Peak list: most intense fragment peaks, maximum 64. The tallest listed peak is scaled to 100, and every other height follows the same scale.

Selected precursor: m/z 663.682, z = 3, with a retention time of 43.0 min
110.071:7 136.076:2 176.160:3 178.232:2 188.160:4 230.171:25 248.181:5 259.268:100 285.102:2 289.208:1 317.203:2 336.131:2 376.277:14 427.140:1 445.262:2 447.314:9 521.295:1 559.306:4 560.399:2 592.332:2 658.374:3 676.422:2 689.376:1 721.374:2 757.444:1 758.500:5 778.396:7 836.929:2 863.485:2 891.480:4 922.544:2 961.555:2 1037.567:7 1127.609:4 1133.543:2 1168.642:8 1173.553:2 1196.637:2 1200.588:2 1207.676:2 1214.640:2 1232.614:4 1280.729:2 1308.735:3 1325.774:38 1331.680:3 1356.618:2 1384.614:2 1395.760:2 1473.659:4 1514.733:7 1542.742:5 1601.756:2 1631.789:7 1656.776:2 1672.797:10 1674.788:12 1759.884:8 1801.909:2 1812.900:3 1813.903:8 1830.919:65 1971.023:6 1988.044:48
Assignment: [TMT6plex]-SGANVVVNYSGNEAK[TMT6plex], carrying a sodium ion in place of a proton (+21.982 Da) at an undetermined site (weak, 40%)
Observed mass: 1988.024 Da
Explained peaks:
110.071 7 none
136.076 2 imm(Y)
176.160 3 none
178.232 2 none
188.160 4 none
230.171 25 tag ion
248.181 5 none
259.268 100 none
285.102 2 none
289.208 1 a1
317.203 2 b1
336.131 2 none
376.277 14 y1
427.140 1 none
445.262 2 b3
447.314 9 y2
521.295 1 none
559.306 4 b4
560.399 2 none
592.332 2 none
658.374 3 b5
676.422 2 none
689.376 1 none
721.374 2 none
757.444 1 b6
758.500 5 none
778.396 7 none
836.929 2 y14²⁺
863.485 2 none
891.480 4 none
922.544 2 none
961.555 2 none
1037.567 7 none
1127.609 4 none
1133.543 2 y8
1168.642 8 none
1173.553 2 none
1196.637 2 none
1200.588 2 none
1207.676 2 none
1214.640 2 none
1232.614 4 y9
1280.729 2 none
1308.735 3 none
1325.774 38 none
1331.680 3 y10
1356.618 2 none
1384.614 2 none
1395.760 2 none
1473.659 4 none
1514.733 7 none
1542.742 5 b13
1601.756 2 none
1631.789 7 none
1656.776 2 none
1672.797 10 none
1674.788 12 none
1759.884 8 none
1801.909 2 none
1812.900 3 none
1813.903 8 none
1830.919 65 none
1971.023 6 none
1988.044 48 none

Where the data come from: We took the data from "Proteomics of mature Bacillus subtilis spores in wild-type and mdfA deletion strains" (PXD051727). Taxon: Bacillus subtilis PY79. Sample details: strain: PY79; material: mature spores; extract: high pH reversed-phase peptide fraction; fraction: 3. Peptides were generated by digestion with trypsin. The mass spectrometer used for acquisition was Orbitrap Fusion.